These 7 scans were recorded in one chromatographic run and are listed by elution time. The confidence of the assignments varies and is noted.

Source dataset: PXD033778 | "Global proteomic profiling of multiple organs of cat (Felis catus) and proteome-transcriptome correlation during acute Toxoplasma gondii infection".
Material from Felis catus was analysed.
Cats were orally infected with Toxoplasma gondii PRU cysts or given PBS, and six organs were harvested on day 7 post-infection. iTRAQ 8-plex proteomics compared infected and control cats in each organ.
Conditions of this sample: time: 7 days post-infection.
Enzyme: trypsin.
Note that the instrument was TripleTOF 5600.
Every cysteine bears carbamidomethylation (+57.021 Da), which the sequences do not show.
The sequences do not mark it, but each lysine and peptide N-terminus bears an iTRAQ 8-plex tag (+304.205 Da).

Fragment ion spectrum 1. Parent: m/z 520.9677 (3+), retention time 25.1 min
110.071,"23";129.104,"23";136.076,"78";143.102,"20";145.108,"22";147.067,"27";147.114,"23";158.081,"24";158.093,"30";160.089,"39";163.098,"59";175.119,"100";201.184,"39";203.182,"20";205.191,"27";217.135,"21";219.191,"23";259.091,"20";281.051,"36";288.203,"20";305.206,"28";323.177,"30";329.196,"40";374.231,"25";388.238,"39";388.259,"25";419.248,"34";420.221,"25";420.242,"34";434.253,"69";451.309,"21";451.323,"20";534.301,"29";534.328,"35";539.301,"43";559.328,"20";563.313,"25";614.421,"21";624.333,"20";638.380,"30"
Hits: {"TQVDAQLQVVR": "55%", "ETAGPWRGLLR at M+1": "5%", "anything else": "40%"}
More than one sequence is compatible with the scan.
What each peak is (best match): 158.093 is y1-NH3+ | 175.119 is y1+ | 534.328 is b2+

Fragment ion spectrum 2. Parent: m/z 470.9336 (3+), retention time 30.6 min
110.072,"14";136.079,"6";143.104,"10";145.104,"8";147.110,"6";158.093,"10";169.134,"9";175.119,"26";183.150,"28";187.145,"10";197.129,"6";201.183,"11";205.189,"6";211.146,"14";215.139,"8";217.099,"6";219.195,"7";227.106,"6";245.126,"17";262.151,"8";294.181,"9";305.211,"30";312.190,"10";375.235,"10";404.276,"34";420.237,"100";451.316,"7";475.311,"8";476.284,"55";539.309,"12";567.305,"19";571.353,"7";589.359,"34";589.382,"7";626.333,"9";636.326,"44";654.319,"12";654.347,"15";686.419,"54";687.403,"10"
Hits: {"DFSAPLTISR": "99%"}
Chemical formula: C56[13C]7H103N16[15N]O19
Residues the ladder does not order: none
What each peak is: 158.093 is y1-NH3+ | 175.119 is y1+ | 183.150 is internal-PL-CO | 187.145 is internal-LT-CO | 197.129 is internal-LT-H2O | 211.146 is internal-PL | 215.139 is internal-LT | 245.126 is y2-NH3+ | 262.151 is y2+ | 294.181 is internal-PLT-H2O | 305.211 is whole tag | 312.190 is internal-PLT | 375.235 is y3+ | 420.237 is b1+ | 476.284 is y4+ | 539.309 is a2+ | 567.305 is b2+ | 571.353 is y5-H2O+ | 589.359 is y5+ | 626.333 is a3+ | 636.326 is b3-H2O+ | 654.347 is b3+ | 686.419 is y6+

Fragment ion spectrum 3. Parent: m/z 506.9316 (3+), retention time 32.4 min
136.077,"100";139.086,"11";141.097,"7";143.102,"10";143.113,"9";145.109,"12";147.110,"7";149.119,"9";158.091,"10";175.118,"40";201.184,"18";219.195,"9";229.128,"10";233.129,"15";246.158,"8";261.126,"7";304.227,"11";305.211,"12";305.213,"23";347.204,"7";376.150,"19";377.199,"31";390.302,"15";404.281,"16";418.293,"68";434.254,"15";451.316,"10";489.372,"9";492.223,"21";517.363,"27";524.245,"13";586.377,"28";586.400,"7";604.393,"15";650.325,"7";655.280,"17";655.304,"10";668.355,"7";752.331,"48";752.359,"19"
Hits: {"LVSYPYDMAR": "99%"}
Chemical formula: C62[13C]7H107N16[15N]O19S
Residues the ladder does not order: none
What each peak is: 136.077 is imm(Y) | 158.091 is y1-NH3+ | 175.118 is y1+ | 229.128 is y2-NH3+ | 246.158 is y2+ | 305.211 is whole tag | 376.150 is internal-PYD | 377.199 is y3+ | 390.302 is a1+ | 418.293 is b1+ | 489.372 is a2+ | 492.223 is y4+ | 517.363 is b2+ | 586.377 is b3-H2O+ | 604.393 is b3+ | 655.280 is y5+ | 752.331 is y6+

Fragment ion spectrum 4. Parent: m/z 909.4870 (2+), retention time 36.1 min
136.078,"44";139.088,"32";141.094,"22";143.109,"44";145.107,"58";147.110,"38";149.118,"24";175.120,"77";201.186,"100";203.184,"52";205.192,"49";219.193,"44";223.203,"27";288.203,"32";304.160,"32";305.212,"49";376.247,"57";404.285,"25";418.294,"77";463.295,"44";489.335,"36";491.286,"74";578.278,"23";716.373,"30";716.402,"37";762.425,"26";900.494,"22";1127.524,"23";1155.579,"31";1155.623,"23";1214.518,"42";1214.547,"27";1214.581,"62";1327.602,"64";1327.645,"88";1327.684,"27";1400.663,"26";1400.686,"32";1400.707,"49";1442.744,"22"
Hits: {"LAEQQLDLEGELR": "90%"}
Chemical formula: C71[13C]7H132N21[15N]O27
Residues the ladder does not order: E3-D7, L8-E11
What each peak is: 175.120 is y1+ | 288.203 is y2+ | 305.212 is whole tag | 418.294 is b1+ | 489.335 is b2+ | 716.402 is y6+ | 900.494 is precursor-H2O++ | 1327.684 is b9-NH3+ | 1400.707 is y12+

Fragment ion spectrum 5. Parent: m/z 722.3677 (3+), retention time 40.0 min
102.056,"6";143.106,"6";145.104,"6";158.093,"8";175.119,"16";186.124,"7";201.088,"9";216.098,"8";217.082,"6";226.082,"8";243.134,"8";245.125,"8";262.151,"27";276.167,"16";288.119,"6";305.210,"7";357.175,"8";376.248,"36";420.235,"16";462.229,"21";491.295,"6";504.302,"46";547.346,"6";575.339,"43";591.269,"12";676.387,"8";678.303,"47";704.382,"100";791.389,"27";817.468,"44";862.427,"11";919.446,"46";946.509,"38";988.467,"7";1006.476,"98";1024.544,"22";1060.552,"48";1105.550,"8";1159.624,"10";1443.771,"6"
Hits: {"AQAELENVSGALSEAESR": "99%"}
Chemical formula: C82[13C]7H149N26[15N]O35
Residues the ladder does not order: A15-E16
What each peak is: 102.056 is imm(E) | 158.093 is y1-NH3+ | 175.119 is y1+ | 201.088 is internal-AE | 216.098 is internal-SGA | 217.082 is internal-SE | 243.134 is internal-EL | 245.125 is y2-NH3+ | 262.151 is y2+ | 288.119 is internal-SEA | 305.210 is whole tag | 357.175 is internal-LEN | 376.248 is b1+ | 462.229 is y4+ | 504.302 is b2+ | 547.346 is a3+ | 575.339 is b3+ | 591.269 is y5+ | 676.387 is a4+ | 678.303 is y6+ | 704.382 is b4+ | 791.389 is y7+ | 817.468 is b5+ | 862.427 is y8+ | 919.446 is y9+ | 946.509 is b6+ | 988.467 is y10-H2O+ | 1006.476 is y10+ | 1060.552 is b7+ | 1105.550 is y11+ | 1159.624 is b8+

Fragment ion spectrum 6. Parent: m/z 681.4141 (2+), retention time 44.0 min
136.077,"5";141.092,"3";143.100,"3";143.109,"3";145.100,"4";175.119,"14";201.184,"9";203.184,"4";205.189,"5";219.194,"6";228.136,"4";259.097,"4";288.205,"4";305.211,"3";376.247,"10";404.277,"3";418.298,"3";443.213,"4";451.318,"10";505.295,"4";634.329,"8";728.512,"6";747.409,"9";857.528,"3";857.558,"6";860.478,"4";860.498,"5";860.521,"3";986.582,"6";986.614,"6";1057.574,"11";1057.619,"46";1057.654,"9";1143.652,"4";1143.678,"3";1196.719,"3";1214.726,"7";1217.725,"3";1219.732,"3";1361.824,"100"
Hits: {"AEELLLTIR": "99%"}
Chemical formula: C54[13C]7H108N15[15N]O18
Residues the ladder does not order: L6-T7
What each peak is: 175.119 is y1+ | 288.205 is y2+ | 305.211 is whole tag | 376.247 is b1+ | 505.295 is b2+ | 634.329 is b3+ | 728.512 is y6+ | 747.409 is b4+ | 857.558 is y7+ | 860.498 is b5+ | 986.582 is y8+ | 1361.824 is precursor+

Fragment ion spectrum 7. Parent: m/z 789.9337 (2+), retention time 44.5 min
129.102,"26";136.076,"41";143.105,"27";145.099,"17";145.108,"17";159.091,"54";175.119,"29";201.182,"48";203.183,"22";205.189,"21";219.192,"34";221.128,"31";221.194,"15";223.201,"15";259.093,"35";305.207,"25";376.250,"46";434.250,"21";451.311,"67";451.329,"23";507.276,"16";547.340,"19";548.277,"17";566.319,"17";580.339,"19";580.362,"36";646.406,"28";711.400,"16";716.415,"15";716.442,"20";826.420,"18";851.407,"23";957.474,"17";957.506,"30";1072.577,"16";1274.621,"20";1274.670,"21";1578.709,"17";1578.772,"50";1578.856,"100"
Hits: {"SDIQDLLESVR": "65%", "AGRAAGRSASASGR": "10%", "anything else": "25%"}
More than one sequence is compatible with the scan.
What each peak is (best match): 175.119 is y1+ | 507.276 is b2+ | 716.442 is y6+ | 1072.577 is b7-NH3+ | 1578.856 is precursor+